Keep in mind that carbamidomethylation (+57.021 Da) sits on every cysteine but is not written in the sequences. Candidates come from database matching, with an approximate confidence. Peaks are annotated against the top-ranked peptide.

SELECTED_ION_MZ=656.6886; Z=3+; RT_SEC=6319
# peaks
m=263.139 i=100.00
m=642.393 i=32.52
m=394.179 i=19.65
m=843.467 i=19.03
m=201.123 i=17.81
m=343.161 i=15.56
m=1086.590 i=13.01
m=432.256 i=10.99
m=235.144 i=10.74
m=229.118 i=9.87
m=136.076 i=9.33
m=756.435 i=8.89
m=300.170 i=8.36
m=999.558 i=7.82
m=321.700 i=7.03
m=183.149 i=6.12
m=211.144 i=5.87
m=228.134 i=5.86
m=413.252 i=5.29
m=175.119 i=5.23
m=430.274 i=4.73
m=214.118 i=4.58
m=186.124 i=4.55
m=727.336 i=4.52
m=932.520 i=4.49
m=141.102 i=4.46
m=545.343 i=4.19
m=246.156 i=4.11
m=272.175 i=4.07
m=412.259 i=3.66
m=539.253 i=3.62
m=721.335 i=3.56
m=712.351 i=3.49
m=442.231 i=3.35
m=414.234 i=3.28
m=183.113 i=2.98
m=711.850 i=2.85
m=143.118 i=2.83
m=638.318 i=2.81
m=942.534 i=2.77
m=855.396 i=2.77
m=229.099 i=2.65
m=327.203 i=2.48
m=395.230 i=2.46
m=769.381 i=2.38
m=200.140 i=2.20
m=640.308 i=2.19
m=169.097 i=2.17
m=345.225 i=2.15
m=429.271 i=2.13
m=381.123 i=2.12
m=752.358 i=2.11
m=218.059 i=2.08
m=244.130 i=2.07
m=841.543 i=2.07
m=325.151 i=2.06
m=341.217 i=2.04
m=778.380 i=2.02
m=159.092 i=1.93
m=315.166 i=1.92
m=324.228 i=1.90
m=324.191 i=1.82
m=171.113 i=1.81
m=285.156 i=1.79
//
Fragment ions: 175.12 y1 +R, 246.16 y2 +A, 345.23 y3 +V, 432.26 y4 +S, 545.34 y5 +I, 642.39 y6 +P, 321.70 y6^2, 756.44 y7 +N, 843.47 y8 +S, 942.53 y9 +V, 999.56 y10 +G, 1086.59 y11 +S, 229.12 b2 +DL, 343.16 b3 +N, 442.23 b4 +V, 769.38 b9, 325.15 b3-H2O, 638.32 b7-NH3, 752.36 b9-NH3, 201.12 a2, 315.17 a3, 414.23 a4, 143.12 internal GI-CO, 171.11 internal GI, 183.15 internal PI-CO, 186.12 internal NV-CO, 200.14 internal LN-CO, 211.14 internal PI, 214.12 internal NV, 228.13 internal LN, 244.13 internal SGV, 327.20 internal LNV
Suggested sequence: DLNVGGVGGISGVSNPISVAR
Estimated probability: 99%
Calculated monoisotopic mass: 1967.0436 Da
Precursor mass error: +0.2 ppm
Bonds covered: 15 of 20
Source protein: Uncharacterized protein (NEMVEDRAFT_v1g160405, A7RM62)
Position in protein: 97-117
Order not fixed by the main ion series: D1-L2, G5-G9

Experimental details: Taxon: Nematostella vectensis. The sample was digested using trypsin. Measured on Q Exactive (HCD).